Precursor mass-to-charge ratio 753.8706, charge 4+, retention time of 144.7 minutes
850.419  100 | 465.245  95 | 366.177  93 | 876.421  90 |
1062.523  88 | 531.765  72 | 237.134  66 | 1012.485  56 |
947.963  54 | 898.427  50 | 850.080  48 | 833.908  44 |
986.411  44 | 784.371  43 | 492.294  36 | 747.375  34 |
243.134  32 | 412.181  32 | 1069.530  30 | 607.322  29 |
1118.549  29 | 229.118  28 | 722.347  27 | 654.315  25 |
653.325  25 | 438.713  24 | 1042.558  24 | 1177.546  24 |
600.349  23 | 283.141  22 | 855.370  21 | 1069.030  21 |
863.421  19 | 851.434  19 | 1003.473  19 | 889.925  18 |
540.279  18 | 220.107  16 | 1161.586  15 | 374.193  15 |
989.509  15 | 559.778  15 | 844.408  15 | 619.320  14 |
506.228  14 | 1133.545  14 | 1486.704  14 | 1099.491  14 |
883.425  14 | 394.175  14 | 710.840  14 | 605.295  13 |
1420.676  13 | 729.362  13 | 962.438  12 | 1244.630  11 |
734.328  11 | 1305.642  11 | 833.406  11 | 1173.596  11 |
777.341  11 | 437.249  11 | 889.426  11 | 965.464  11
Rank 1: VHEVPGQEIEVEVFDKDPDKDDFLGR
Confidence: very strong, 99%
Calculated mass: 3011.4512 Da; Protein's organism: Homo sapiens; Observed mass: 3011.453 Da; Residues the ladder does not order: V1-H2, P5-G6, D19-K20, F23-R26
Identified fragments:
850.419  100 "y22+++ iso1" | 465.245  95 "b4" | 366.177  93 "b3" | 876.421  90 "b8" |
1062.523  88 "y9" | 531.765  72 "y9++" | 237.134  66 "b2" | 1012.485  56 "y17++" |
947.963  54 "y16++" | 898.427  50 "y15++" | 850.080  48 "y22+++" | 833.908  44 "y14++" |
986.411  44 "none" | 784.371  43 "y13++" | 492.294  36 "y4" | 747.375  34 "b7" |
243.134  32 "int. EI" | 412.181  32 "int. PGQE" | 1069.530  30 "y18++ iso1" | 607.322  29 "y5" |
1118.549  29 "b10" | 229.118  28 "int. EV" | 722.347  27 "y6" | 654.315  25 "int. PGQEIE" |
653.325  25 "y11++" | 438.713  24 "b8++" | 1042.558  24 "none" | 1177.546  24 "y10" |
600.349  23 "none" | 283.141  22 "int. PGQ" | 855.370  21 "none" | 1069.030  21 "y18++" |
863.421  19 "none" | 851.434  19 "none" | 1003.473  19 "y17-H2O++" | 889.925  18 "y15-H2O++ iso1" |
540.279  18 "none" | 220.107  16 "none" | 1161.586  15 "none" | 374.193  15 "b7++" |
989.509  15 "b9" | 559.778  15 "b10++" | 844.408  15 "none" | 619.320  14 "b6" |
506.228  14 "int. FDKD" | 1133.545  14 "y19++" | 1486.704  14 "none" | 1099.491  14 "none" |
883.425  14 "none" | 394.175  14 "none" | 710.840  14 "y12++" | 605.295  13 "none" |
1420.676  13 "y12" | 729.362  13 "b7-H2O" | 962.438  12 "none" | 1244.630  11 "none" |
734.328  11 "none" | 1305.642  11 "y11" | 833.406  11 "none" | 1173.596  11 "none" |
777.341  11 "none" | 437.249  11 "a4" | 889.426  11 "y15-H2O++" | 965.464  11 "y8"

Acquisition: The biological material was derived from Homo sapiens. Sample details: material: peripheral blood mononuclear cell nuclear extract; treatment: none (nuclear proteome); extract: nuclear extract, FASP digest; method: label-free, SAX fractionation; fraction: SAX pH 3. Fragmentation mode: HCD.